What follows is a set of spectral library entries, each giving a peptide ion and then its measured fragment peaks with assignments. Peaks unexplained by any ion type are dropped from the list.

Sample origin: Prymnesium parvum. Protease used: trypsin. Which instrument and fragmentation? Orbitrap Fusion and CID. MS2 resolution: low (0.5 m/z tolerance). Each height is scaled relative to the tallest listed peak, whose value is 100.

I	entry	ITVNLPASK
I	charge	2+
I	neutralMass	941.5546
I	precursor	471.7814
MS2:
[147.11:4] y1
[187.18:25] a2
[197.15:6] b2-H2O
[215.20:47] b2
[234.12:3] y2
[296.18:26] b3-H2O
[364.69:8] y7++
[402.30:44] y4
[403.30:9] y4 iso1
[415.25:6] y8++
[428.25:8] b4
[462.81:61] precursor-H2O++
[515.32:11] y5
[516.37:4] y5 iso1
[523.25:10] b5-H2O
[541.36:10] b5
[629.38:37] y6
[630.36:16] y6 iso1
[728.45:100] y7
[729.45:38] y7 iso1
[829.52:17] y8
Confidence: 0.99

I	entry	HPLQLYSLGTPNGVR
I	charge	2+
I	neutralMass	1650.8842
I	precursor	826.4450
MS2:
[235.20:4] b2
[320.22:4] a3
[330.08:8] b3-H2O
[542.34:6] y5
[700.53:8] y7 or y13-H2O++
[752.33:4] b6
[757.90:5] y14++
[817.46:100] precursor-H2O++
[952.47:4] b8
[1009.53:6] b9
[1417.80:23] y13
Confidence: 0.99

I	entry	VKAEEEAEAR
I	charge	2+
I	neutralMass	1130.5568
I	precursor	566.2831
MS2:
[175.13:8] y1
[200.18:5] a2
[228.13:21] b2 or y2-H2O
[246.18:26] y2
[299.23:4] b3
[446.16:9] y4
[516.75:14] y9++
[557.72:100] precursor-H2O++
[704.32:15] y6
[705.24:5] y6 iso1
[833.39:19] y7
[834.39:5] y7 iso1
[886.43:27] b8
[904.44:91] y8
[905.43:46] y8 iso1
[957.62:5] b9
Confidence: 0.99